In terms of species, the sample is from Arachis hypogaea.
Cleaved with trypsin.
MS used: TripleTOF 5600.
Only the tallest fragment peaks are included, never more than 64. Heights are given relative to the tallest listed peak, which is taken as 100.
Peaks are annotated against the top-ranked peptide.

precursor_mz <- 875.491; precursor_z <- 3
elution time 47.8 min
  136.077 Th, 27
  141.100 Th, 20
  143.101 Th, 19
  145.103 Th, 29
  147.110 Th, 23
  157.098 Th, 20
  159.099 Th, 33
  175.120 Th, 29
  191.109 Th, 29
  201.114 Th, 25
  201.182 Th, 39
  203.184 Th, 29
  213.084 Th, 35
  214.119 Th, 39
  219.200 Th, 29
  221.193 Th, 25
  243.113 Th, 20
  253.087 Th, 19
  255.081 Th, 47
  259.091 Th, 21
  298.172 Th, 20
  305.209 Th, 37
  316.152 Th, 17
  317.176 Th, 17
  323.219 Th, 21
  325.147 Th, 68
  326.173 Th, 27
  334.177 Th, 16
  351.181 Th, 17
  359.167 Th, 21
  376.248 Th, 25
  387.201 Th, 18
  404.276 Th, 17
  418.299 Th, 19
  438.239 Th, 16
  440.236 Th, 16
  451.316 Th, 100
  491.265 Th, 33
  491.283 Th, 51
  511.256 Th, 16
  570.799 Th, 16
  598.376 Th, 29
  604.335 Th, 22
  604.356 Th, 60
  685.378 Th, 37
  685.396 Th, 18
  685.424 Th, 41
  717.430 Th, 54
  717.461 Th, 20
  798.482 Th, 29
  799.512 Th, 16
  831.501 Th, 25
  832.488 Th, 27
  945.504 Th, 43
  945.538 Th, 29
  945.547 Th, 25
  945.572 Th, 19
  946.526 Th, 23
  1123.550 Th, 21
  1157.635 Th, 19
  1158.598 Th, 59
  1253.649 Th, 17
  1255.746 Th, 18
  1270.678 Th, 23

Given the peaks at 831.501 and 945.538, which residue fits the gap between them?
A residue mass of 114.043, that of asparagine (N), matches the observed gap of 114.037.

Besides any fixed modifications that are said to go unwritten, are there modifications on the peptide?
Yes, an iTRAQ 8-plex tag on the N-terminus and an iTRAQ 8-plex tag on K19.

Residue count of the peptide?
The peptide is 19 residues long.

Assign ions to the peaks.
451.316: y1, 598.376: y2, 685.424: y3, 376.248: b1, 491.283: b2, 604.356: b3, 717.430: b4, 831.501: b5, 945.538: b6, 1270.678: b9, 945.504: y15-H2O++, 1253.649: b9-NH3, 305.209: intact tag

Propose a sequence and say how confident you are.
(itraq8)-ADLINNPDLVATDAVISFK(itraq8) - firm, 99%